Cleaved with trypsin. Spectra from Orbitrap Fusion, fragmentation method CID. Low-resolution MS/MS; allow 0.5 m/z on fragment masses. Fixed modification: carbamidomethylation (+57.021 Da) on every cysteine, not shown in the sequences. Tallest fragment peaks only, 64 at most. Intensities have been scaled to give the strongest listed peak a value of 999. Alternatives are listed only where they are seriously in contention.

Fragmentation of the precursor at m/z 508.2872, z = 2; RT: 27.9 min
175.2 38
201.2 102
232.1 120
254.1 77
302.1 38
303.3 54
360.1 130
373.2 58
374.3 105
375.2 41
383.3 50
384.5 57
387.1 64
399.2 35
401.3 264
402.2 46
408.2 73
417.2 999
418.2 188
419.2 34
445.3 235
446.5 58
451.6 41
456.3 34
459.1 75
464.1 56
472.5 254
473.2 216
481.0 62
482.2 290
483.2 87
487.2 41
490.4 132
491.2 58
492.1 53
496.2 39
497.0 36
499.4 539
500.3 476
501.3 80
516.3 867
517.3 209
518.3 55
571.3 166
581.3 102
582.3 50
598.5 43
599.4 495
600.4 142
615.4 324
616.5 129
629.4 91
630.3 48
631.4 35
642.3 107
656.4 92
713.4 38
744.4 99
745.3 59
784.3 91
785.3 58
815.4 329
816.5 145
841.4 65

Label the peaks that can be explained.
417.2 -> y(4) | 516.3 -> y(5) | 499.4 -> parent-H2O^2 | 599.4 -> b(6) | 815.4 -> y(8) | 615.4 -> y(6) | 482.2 -> b(5)-H2O | 401.3 -> b(4) | 517.3 -> y(5)+i | 418.2 -> y(4)+i | 816.5 -> y(8)+i | 600.4 -> b(6)+i | 360.1 -> y(3) | 616.5 -> y(6)+i | 232.1 -> y(2) | 581.3 -> b(6)-H2O | 201.2 -> b(2) | 744.4 -> y(7) | 656.4 -> b(7) | 784.3 -> b(8) | 483.2 -> b(5)-H2O+i | 254.1 -> b(3)-H2O | 841.4 -> b(9) | 745.3 -> y(7)+i | 785.3 -> b(8)+i | 373.2 -> a(4) | 582.3 -> b(6)-H2O+i | 383.3 -> b(4)-H2O | 402.2 -> b(4)+i | 175.2 -> y(1)

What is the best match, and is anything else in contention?
VTAEVVGQGR
Match confidence: almost certain

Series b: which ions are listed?
b2, b4, b6, b7, b8 and b9.